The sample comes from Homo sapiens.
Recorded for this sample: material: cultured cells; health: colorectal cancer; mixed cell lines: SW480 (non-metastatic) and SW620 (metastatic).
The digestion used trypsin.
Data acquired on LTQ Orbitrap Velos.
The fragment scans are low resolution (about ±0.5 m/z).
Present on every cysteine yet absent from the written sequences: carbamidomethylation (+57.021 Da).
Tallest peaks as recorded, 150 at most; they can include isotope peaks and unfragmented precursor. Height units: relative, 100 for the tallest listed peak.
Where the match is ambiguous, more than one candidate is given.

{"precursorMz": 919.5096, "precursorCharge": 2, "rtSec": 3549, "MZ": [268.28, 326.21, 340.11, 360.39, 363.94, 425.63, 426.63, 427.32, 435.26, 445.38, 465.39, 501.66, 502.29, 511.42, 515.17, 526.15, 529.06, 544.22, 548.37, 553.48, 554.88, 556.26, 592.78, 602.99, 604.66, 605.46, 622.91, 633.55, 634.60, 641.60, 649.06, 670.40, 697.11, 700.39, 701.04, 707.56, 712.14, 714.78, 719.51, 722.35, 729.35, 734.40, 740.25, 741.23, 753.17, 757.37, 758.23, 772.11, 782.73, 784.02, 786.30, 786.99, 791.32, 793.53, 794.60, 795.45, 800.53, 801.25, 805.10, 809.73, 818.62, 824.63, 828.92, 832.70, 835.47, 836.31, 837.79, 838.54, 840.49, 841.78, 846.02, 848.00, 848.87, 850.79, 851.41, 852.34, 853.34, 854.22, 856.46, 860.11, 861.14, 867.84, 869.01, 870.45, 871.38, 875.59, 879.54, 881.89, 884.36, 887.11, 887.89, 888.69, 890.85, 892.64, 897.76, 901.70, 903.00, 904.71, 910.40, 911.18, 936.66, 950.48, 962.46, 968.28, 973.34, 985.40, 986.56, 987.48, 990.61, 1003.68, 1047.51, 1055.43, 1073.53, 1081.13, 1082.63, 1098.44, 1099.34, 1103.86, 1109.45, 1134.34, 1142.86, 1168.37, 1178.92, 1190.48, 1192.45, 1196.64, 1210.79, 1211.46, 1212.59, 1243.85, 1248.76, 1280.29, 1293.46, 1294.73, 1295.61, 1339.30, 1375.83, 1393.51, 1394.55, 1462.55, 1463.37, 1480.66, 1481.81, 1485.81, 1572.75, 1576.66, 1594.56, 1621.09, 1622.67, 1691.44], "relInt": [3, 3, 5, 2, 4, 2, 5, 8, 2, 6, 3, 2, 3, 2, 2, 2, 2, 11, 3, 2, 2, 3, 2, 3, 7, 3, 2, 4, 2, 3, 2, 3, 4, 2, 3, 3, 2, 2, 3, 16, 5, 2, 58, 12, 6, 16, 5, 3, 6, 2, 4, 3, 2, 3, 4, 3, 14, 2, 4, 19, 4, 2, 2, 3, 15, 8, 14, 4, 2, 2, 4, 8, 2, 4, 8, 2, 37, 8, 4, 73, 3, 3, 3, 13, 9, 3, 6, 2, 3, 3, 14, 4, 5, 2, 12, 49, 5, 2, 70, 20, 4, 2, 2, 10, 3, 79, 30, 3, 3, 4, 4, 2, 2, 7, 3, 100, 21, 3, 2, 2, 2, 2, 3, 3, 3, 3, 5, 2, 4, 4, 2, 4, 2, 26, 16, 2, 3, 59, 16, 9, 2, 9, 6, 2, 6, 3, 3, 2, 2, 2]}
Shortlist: {"SRLSAIEIDIPVVSHTT": "very strong, 99%"}
Modified residues: none
Chemical formula: C80H136N22O27
Calculated mass: 1836.9945 Da
Mass error: +5.5 ppm
Explained intensity: 58%
Bonds covered: 8 of 16
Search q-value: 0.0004
Protein match: Claudin-12 (CLDN12, P56749)
Residues: 228-244
Protein's organism: Homo sapiens
Observed mass: 1837.005 Da
Order taken from the database: S1-E7, P11-V12, H15-T16
Labelled peaks: y5-18 (526.15), y5 (544.22), y7-18 (722.35), a7 (729.35), y7 (740.25), y7 isotope (741.23), b7 (757.37), b7 isotope (758.23), y8-18 (835.47), y8-18 isotope (836.31), y8 (853.34), y8 isotope (854.22), b16^2+ (860.11), b8 (870.45), b8 isotope (871.38), precursor-18^2+ (910.40), y9 (968.28), b9 (985.40), b9 isotope (986.56), b10 (1098.44), b10 isotope (1099.34), y11-18 (1192.45), b12 (1294.73), b12 isotope (1295.61), b13 (1393.51), b14-18 (1462.55), b14-18 isotope (1463.37), b14 (1480.66), y15-18 (1576.66)